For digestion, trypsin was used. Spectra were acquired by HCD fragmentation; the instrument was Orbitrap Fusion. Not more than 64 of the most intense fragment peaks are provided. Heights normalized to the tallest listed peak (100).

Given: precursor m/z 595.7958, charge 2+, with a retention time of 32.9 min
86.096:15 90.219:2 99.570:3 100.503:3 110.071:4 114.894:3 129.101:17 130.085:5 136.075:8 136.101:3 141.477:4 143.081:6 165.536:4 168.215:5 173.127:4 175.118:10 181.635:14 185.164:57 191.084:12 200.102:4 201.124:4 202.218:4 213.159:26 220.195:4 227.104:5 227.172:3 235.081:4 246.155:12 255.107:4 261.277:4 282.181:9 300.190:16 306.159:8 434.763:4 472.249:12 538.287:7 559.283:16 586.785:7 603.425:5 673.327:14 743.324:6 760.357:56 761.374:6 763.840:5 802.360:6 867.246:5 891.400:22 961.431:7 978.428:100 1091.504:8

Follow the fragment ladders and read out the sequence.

For the precursor at m/z 595.7958 in charge state 2+, the neutral mass is 1189.577 Da.

Stepping through the y ions from the C-terminus, beginning from water plus a proton (19.018):
y1 175.118: +156.100 = R
y2 246.155: +71.037 = A
y4 472.249: +226.094 = maybe E + P; order not shown
y5 559.283: +87.034 = S
y6 673.327: +114.044 = N
y7 760.357: +87.030 = S
y8 891.400: +131.043 = M
y9 978.428: +87.028 = S
y10 1091.504: +113.076 = L/I
Between the last y ion and the whole peptide (MH+): 99.08 = V

Series: b; read from: N-terminus; start: a proton (1.007):
b2 213.159: +212.152 = maybe L/I + V; order not shown
b3 300.190: +87.031 = S

Partial sequence: VLSMSNS[226.094]AR. L = Leu or Ile.

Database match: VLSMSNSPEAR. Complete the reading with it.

PE weighs 226.095, for the gap of 226.094.
Whole peptide: calculated 1189.576 Da, measured 1189.577.

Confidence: secure, 99%
Explained peaks:
m/z 175.118: y1+
m/z 246.155: y2+
m/z 472.249: y4+
m/z 559.283: y5+
m/z 673.327: y6+
m/z 760.357: y7+
m/z 891.400: y8+
m/z 978.428: y9+
m/z 1091.504: y10+
m/z 213.159: b2+
m/z 300.190: b3+
m/z 743.324: y7-NH3+
m/z 282.181: b3-H2O+
m/z 185.164: a2+
m/z 586.785: precursor-H2O++
m/z 173.127: internal LS-CO
m/z 201.124: internal LS
m/z 86.096: imm. L/I